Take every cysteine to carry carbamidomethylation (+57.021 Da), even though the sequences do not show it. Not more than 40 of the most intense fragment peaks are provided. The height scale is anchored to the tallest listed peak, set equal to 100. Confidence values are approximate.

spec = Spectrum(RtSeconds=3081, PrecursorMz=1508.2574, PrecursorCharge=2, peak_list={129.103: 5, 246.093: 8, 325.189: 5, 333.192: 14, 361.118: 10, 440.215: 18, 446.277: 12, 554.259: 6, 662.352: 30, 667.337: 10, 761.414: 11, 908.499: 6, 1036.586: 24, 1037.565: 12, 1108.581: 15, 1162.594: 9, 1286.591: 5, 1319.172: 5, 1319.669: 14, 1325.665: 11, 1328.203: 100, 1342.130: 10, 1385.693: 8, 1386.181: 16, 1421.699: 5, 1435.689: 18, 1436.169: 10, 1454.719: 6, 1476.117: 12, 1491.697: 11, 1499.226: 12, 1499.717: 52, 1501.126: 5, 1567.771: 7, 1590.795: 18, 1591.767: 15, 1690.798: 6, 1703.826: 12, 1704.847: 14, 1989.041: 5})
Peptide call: NMDPLNDNIATLLHQSSDKFVSELWK
Conf.: 0.90
Close rivals: nothing close
Mods: none | Calculated mass: 3014.4808 Da | Precursor error: +6.5 ppm | Share of listed intensity explained: 73% | Backbone bonds with an ion: 12 of 25 | Residues whose order the peaks leave open: N1-M2, P4-D7, N8-I9, A10-L13, H14-Q15, S16-D18, S22-E23, W25-K26
Marked peaks: y1-H2O = 129.103 | b2 = 246.093 | internal PLN = 325.189 | y2 = 333.192 | b3 = 361.118 | internal DPLN = 440.215 | y3 = 446.277 | internal PLNDN = 554.259 | y5 = 662.352 | internal PLNDNI = 667.337 | y6 = 761.414 | y7 = 908.499 | y8 = 1036.586 | y19^2+ = 1108.581 | y23-H2O^2+ = 1319.172 | y23-NH3^2+ = 1319.669 | y11 = 1325.665 | y23^2+ = 1328.203 | b24^2+ = 1342.130 | y24^2+ = 1385.693 | p-H2O^2+ = 1499.226 | p-NH3^2+ = 1499.717 | y13 = 1590.795 | b15 = 1690.798 | y17 = 1989.041

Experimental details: This sample is of Homo sapiens origin. Recorded for this sample: strain: HUVEC; material: endothelial cell lysate immunoprecipitate; treatment: VEGF; time: 60 min; method: nanoLC-MS/MS Q Exactive, label-free DDA. Digest: trypsin. MS/MS fragmentation: HCD.